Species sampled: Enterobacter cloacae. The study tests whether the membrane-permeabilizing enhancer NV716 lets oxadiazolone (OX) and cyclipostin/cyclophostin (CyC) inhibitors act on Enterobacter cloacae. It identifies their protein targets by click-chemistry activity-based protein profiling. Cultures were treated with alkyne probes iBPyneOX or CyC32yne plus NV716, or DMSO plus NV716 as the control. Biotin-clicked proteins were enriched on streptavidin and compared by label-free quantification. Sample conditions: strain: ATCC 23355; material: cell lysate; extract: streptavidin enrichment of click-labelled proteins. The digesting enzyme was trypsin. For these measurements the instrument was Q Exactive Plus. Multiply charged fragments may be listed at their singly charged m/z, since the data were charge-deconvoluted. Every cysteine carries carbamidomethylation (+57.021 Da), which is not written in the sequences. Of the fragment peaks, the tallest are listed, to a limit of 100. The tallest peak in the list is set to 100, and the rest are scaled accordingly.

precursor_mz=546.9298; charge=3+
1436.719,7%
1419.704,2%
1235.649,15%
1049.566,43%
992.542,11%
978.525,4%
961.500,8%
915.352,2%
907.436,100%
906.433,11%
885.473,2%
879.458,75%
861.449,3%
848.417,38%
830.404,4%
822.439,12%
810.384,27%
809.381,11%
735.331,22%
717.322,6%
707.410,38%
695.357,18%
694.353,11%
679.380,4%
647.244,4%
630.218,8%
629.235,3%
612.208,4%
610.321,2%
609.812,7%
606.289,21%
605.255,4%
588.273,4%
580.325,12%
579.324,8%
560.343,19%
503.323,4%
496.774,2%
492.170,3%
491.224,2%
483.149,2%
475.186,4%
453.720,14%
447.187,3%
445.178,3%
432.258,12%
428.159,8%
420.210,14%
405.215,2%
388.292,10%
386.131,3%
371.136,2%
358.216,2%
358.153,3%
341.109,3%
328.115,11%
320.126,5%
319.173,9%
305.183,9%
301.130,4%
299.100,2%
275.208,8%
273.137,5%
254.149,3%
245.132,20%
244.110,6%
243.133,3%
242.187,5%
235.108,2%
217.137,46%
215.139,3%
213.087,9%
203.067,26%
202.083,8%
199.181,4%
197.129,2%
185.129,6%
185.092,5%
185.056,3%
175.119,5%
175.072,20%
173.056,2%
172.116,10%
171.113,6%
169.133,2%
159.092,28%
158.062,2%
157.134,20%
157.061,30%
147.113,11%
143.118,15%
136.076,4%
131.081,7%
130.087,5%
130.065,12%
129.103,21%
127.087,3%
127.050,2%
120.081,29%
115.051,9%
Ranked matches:
* SDSNWGIGDFGDLKK (secure)
PTMs: none; Formula: C72H107N19O25; Theoretical neutral mass: 1637.7686 Da; Precursor mass error: -0.6 ppm; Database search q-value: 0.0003; Neutral mass: 1637.768 Da; Order not fixed by the main ion series: S1-D2, S3-N4
Assignments: [(120.081, "immonium F"), (129.103, "y1-H2O"), (130.087, "y1-NH3"), (147.113, "y1"), (159.092, "immonium W"), (175.072, "a2"), (185.056, "b2-H2O"), (203.067, "b2"), (275.208, "y2"), (320.126, "internal-GDF"), (358.153, "internal-NWG"), (386.131, "b4-H2O"), (388.292, "y3"), (496.774, "y9^2"), (503.323, "y4"), (560.343, "y5"), (609.812, "y11-NH3^2"), (629.235, "b6-H2O"), (630.218, "b6-NH3"), (647.244, "b6"), (707.410, "y6"), (822.439, "y7"), (861.449, "y8-H2O"), (879.458, "y8"), (915.352, "b9-NH3"), (992.542, "y9"), (1049.566, "y10"), (1235.649, "y11"), (1419.704, "y13-NH3"), (1436.719, "y13")]